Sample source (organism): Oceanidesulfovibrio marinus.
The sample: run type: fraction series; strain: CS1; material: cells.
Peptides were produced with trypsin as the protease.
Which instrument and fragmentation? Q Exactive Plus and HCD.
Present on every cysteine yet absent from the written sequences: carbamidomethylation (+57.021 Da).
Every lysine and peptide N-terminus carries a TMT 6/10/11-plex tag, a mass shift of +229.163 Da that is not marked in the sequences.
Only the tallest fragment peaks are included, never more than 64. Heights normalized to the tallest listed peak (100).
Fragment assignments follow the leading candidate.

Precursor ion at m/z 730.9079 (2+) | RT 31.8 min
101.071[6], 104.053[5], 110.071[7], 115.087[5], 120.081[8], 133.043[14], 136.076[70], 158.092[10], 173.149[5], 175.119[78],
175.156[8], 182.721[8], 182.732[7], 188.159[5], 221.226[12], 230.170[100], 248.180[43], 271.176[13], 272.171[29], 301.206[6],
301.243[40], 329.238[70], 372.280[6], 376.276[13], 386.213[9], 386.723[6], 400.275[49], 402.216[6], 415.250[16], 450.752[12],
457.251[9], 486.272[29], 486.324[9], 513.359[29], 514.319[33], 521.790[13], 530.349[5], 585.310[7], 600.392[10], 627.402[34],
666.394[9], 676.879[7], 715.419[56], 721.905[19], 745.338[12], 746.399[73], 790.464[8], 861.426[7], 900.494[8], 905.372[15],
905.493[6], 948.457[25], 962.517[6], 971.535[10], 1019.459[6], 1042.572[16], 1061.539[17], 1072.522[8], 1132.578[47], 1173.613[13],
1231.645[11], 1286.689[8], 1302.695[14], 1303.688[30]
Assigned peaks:
175.119  y1
746.399  y7
861.426  y8
948.457  y9
1061.539  y10
1132.578  y11
329.238  b1
400.275  b2
513.359  b3
600.392  b4
715.419  b5
900.494  b7
971.535  b8
1042.572  b9
1173.613  b10
1286.689  b11
158.092  y1-NH3
271.176  y2-NH3
402.216  y3-NH3
301.243  a1
372.280  a2
721.905  p-H2O^2+
101.071  imm Q
104.053  imm M
230.170  tag ion
Best candidate: VALSDGQAAMIR - 99%
Mods: only the fixed ones
Calculated monoisotopic mass: 1459.8020 Da
Explained intensity: 57%
Backbone bonds with an ion: 10 of 11
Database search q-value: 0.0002
Measured neutral mass: 1459.801 Da
Order not fixed by the main ion series: G6-Q7